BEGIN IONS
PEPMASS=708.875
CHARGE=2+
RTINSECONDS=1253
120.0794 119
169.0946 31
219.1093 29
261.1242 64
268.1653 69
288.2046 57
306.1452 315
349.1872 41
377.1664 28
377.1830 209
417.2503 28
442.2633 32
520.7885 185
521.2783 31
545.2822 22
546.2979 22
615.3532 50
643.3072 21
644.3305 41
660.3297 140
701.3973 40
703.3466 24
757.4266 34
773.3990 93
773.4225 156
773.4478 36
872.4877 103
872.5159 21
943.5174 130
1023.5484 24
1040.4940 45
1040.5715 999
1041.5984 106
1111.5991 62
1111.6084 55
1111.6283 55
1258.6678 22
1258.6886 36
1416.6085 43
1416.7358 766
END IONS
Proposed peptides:
#1 SAFAPAVLNEEIR (confidence 0.99)
Chemical formula: C63H101N17O20; Share of listed intensity explained: 83%; Cleavages seen: 10 of 12; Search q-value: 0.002; Residues whose order the peaks leave open: S1-A2, I12-R13
Ions assigned: 1040.5715 y9, 1416.7358 parent, 306.1452 b3, 377.1830 b4, 520.7885 y9^2+, 773.4225 y6, 660.3297 y5, 943.5174 y8, 120.0794 imm. F, 872.4877 y7, 268.1653 PAV internal, 288.2046 y2, 1111.6084 y10, 349.1872 a4, 644.3305 b7, 1258.6886 y11, 757.4266 b8, 169.0946 AP internal, 219.1093 AF internal, 417.2503 y3, 1023.5484 y9-NH3, 546.2979 y4, 545.2822 b6, 643.3072 y5-NH3

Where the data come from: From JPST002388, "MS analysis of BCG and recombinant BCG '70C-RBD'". The digesting enzyme was trypsin. Spectrometer: TripleTOF 5600.